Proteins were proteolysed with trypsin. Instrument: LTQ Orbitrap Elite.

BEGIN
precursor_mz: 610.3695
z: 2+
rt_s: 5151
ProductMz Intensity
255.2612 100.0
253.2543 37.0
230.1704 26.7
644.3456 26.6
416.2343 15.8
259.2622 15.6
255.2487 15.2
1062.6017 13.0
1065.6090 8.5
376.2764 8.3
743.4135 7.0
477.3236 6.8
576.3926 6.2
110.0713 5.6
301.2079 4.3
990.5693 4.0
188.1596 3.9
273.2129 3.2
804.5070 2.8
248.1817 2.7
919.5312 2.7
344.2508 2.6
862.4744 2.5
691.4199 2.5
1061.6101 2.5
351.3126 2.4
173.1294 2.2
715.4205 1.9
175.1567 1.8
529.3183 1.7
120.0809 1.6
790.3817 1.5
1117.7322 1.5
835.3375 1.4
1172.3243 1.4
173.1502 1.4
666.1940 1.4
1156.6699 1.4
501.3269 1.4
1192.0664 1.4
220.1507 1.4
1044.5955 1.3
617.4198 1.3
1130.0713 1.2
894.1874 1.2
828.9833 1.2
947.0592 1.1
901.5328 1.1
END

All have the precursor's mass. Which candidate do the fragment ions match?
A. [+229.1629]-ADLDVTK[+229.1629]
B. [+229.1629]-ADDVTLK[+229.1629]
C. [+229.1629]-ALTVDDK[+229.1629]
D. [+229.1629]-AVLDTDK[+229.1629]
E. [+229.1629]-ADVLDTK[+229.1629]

Choice A, [+229.1629]-ADLDVTK[+229.1629]. Matched b and y fragment ions: 11 for A, 5 for B, 3 for C, 3 for D and 7 for E.

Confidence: 0.99
What each peak is: 376.2764 -> y1+, 477.3236 -> y2+, 576.3926 -> y3+, 691.4199 -> y4+, 804.5070 -> y5+, 919.5312 -> y6+, 301.2079 -> b1+, 416.2343 -> b2+, 529.3183 -> b3+, 644.3456 -> b4+, 743.4135 -> b5+, 273.2129 -> a1+, 501.3269 -> a3+, 715.4205 -> a5+, 230.1704 -> cleaved tag